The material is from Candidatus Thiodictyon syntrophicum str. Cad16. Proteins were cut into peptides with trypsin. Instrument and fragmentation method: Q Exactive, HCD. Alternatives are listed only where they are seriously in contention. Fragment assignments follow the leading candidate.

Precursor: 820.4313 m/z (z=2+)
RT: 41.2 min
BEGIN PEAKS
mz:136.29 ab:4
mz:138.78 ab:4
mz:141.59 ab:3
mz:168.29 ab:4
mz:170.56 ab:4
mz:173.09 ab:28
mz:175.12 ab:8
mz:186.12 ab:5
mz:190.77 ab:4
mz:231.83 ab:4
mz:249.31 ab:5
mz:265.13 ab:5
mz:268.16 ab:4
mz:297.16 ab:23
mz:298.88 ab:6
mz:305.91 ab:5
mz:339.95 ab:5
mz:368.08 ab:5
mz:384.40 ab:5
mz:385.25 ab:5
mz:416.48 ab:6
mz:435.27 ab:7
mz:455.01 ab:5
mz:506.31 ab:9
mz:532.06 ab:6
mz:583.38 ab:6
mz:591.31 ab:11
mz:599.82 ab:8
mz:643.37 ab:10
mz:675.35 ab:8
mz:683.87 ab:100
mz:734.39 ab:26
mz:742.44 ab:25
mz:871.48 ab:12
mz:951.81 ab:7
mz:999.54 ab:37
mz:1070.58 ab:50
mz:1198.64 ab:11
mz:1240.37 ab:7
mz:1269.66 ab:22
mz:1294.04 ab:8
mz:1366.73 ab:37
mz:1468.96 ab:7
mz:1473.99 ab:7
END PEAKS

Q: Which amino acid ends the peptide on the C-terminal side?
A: Arginine (R).

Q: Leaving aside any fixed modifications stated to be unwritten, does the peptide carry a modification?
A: No, nothing to report.

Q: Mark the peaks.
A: 175.12: y1 +R | 435.27: y3 +FI | 506.31: y4 +A | 643.37: y5 +H | 742.44: y6 +V | 871.48: y7 +E | 999.54: y8 +Q | 1070.58: y9 +A | 1198.64: y10 +Q | 599.82: y10²⁺ | 1269.66: y11 +A | 1366.73: y12 +P | 683.87: y12²⁺ | 734.39: y13²⁺ +T | 173.09: b2 +TA | 591.31: y10-NH3²⁺ | 675.35: y12-NH3²⁺ | 297.16: int. PAQ

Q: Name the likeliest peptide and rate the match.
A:
- TATPAQAQEVHAFIR: secure, 99%

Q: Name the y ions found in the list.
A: y1, y3, y4, y5, y6, y7, y8, y9, y10, y11, y12 and y13.

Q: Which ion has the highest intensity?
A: m/z 683.87 is y12²⁺: the last 12 residues (PAQAQEVHAFIR), charge 2+.